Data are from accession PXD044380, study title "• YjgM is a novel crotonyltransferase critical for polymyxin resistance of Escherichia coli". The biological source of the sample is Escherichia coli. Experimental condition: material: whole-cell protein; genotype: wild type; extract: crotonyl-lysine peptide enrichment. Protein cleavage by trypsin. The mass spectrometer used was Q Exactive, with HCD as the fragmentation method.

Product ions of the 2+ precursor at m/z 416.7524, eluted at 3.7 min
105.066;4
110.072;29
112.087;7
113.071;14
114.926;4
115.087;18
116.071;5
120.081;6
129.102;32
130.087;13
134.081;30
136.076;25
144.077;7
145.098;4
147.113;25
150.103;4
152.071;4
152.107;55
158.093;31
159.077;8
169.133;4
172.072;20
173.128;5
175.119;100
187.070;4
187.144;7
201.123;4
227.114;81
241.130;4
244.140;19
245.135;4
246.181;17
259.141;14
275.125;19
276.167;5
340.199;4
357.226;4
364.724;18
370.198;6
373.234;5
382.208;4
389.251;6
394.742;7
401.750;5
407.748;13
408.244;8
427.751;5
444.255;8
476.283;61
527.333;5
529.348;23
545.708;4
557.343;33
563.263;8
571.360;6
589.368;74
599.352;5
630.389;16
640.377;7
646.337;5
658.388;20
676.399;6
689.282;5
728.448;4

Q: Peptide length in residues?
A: 7 residues long.

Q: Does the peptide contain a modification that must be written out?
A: No modification to report.

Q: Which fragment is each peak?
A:
* 175.119 = y1
* 227.114 = b2-NH3
* 589.368 = y5
* 476.283 = y4
* 557.343 = b5
* 158.093 = y1-NH3
* 529.348 = a5
* 658.388 = b6
* 244.140 = b2
* 364.724 = y6-NH3(2+)
* 630.389 = a6
* 259.141 = y2-NH3
* 407.748 = p-H2O(2+)
* 408.244 = p-NH3(2+)
* 444.255 = b4
* 640.377 = b6-H2O
* 112.087 = imm. R-NH3
* 389.251 = y3
* 571.360 = y5-H2O
* 173.128 = IS-CO internal
* 373.234 = y6(2+)
* 276.167 = y2
* 728.448 = y6-NH3
* 340.199 = b3-NH3
* 357.226 = b3
* 201.123 = IS internal

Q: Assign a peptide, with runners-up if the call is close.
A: SRISITR
Certainty: 0.99
Next best: none

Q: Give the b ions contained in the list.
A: b2, b3, b4, b5 and b6.